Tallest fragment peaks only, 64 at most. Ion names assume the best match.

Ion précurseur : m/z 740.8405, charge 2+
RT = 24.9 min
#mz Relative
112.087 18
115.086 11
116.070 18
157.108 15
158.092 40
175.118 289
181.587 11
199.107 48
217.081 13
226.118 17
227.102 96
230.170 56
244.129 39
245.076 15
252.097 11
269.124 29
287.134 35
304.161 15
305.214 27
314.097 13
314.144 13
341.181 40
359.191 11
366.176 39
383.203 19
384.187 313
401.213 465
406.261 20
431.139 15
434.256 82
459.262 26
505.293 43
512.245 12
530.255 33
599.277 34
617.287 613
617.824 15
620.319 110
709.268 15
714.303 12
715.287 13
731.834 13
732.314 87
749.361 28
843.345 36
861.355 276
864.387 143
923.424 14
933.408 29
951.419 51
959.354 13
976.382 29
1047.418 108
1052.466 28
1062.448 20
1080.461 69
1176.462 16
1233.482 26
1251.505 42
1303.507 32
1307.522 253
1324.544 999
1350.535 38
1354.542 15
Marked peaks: 175.118 is y1 +R, 304.161 is y2 +E, 401.213 is y3 +P, 530.255 is y4 +E, 617.287 is y5 +S, 732.314 is y6 +D, 861.355 is y7 +E, 976.382 is y8 +D, 1047.418 is y9 +A, 434.256 is b1 +[TMTpro]-E, 505.293 is b2 +A, 620.319 is b3 +D, 749.361 is b4 +E, 864.387 is b5 +D, 951.419 is b6 +S, 1080.461 is b7 +E, 157.108 is y1-H2O, 158.092 is y1-NH3, 287.134 is y2-NH3, 383.203 is y3-H2O, 384.187 is y3-NH3, 512.245 is y4-H2O, 599.277 is y5-H2O, 714.303 is y6-H2O, 715.287 is y6-NH3, 843.345 is y7-H2O, 959.354 is y8-NH3, 933.408 is b6-H2O, 1062.448 is b7-H2O, 406.261 is a1, 923.424 is a6, 1052.466 is a7, 731.834 is precursor-H2O(2+), 199.107 is EP-CO internal, 217.081 is SE internal, 227.102 is EP internal, 245.076 is DE internal, 431.139 is ADED internal, 112.087 is immonium R-NH3, 305.214 is tag ion
First choice: [TMTpro]-EADEDSEPER (secure)
Mods: a TMTpro tag on the N-terminus; Precursor mass error: +1.0 ppm; Bonds covered: 9 of 9; Taxon: Mus musculus

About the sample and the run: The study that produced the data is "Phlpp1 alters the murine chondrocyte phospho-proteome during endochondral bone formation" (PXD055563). The sample comes from Mus musculus. Protein digestion was performed with trypsin. MS/MS acquired on Orbitrap Fusion Lumos.